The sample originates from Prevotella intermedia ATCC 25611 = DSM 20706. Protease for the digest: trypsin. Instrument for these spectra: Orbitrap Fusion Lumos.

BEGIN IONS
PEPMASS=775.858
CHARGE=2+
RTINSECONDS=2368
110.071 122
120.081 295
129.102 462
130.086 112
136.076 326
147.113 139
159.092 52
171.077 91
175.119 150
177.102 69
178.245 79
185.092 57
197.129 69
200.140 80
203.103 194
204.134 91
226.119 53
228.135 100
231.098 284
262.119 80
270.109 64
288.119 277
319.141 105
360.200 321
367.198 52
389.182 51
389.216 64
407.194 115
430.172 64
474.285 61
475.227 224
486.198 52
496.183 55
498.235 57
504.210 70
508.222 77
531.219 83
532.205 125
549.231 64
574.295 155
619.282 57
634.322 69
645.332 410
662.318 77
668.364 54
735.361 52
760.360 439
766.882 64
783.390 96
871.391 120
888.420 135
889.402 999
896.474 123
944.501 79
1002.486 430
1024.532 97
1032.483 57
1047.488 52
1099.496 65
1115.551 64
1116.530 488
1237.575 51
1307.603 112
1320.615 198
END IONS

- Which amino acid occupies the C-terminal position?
  Arginine, symbol R.

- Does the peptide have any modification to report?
  Yes. To be listed: deamidation on N8.

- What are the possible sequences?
  TEGFNIEN[+0.9840]AVDANR - 0.99

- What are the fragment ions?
  120.081 = F immonium, 175.119 = y1, 200.140 = internal NI-CO, 203.103 = a2, 228.135 = internal NI, 231.098 = b2, 262.119 = internal FN, 270.109 = b3-H2O, 288.119 = b3, 319.141 = internal GFN, 360.200 = y3, 475.227 = y4, 531.219 = b5-H2O, 532.205 = b5-NH3, 549.231 = b5, 574.295 = y5, 634.322 = a6, 645.332 = y6, 662.318 = b6, 760.360 = y7, 871.391 = y8-H2O, 889.402 = y8, 1002.486 = y9, 1099.496 = y10-NH3, 1116.530 = y10, 1320.615 = y12

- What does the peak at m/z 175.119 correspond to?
  The peak at m/z 175.119 comes from y1, that is, the last residue (R), charge 1+.

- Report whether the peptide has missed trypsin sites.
  No missed cleavages.